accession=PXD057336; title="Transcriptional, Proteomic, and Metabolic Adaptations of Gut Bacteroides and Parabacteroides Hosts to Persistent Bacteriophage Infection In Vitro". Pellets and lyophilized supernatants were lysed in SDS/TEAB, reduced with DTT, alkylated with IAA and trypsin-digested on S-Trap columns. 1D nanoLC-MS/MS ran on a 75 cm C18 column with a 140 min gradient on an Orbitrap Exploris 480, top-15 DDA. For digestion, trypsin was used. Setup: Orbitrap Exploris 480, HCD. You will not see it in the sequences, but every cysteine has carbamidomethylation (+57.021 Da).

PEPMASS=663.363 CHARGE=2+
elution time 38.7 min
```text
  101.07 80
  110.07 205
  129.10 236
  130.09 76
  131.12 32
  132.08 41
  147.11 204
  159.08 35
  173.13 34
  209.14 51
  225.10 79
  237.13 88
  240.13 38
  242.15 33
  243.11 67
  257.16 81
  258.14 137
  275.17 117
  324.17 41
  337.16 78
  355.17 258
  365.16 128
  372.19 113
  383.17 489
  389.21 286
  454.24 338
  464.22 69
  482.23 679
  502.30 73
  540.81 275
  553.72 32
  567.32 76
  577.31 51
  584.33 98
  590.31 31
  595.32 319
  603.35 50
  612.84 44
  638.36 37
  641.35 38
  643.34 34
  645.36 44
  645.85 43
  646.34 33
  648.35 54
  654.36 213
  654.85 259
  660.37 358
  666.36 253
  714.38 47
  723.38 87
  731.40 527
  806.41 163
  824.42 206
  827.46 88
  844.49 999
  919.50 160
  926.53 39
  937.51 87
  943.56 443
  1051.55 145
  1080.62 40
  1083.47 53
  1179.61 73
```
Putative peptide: TGSHVLAGTINQK (99%)
Mods: none | Monoisotopic mass: 1324.7099 Da | Share of listed intensity explained: 93% | Backbone bonds with an ion: 12 of 12 | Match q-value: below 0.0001 | Residues the ladder does not order: none
Assignments: {"imm. Q": 101.07, "imm. H": 110.07, "y1-H2O": 129.10, "y1-NH3": 130.09, "y1": 147.11, "b2": 159.08, "HV-CO internal": 209.14, "SH internal": 225.10, "HV internal": 237.13, "LAG internal": 242.15, "NQ internal": 243.11, "y2-H2O": 257.16, "y2-NH3": 258.14, "y2": 275.17, "SHV internal": 324.17, "b4-H2O": 365.16, "y3-NH3": 372.19, "b4": 383.17, "y3": 389.21, "a5": 454.24, "b5-H2O": 464.22, "b5": 482.23, "y4": 502.30, "y10^2": 540.81, "a6": 567.32, "b6-H2O": 577.31, "y11^2": 584.33, "b12^2": 590.31, "b6": 595.32, "y5": 603.35, "y12^2": 612.84, "a7": 638.36, "y6-NH3": 643.34, "b7-H2O": 648.35, "parent-H2O^2": 654.36, "parent-NH3^2": 654.85, "y6": 660.37, "b7": 666.36, "y7-NH3": 714.38, "b8": 723.38, "y7": 731.40, "b9-H2O": 806.41, "b9": 824.42, "y8-NH3": 827.46, "y8": 844.49, "b10-H2O": 919.50, "y9-NH3": 926.53, "b10": 937.51, "y9": 943.56, "b11": 1051.55, "y10": 1080.62, "b12": 1179.61}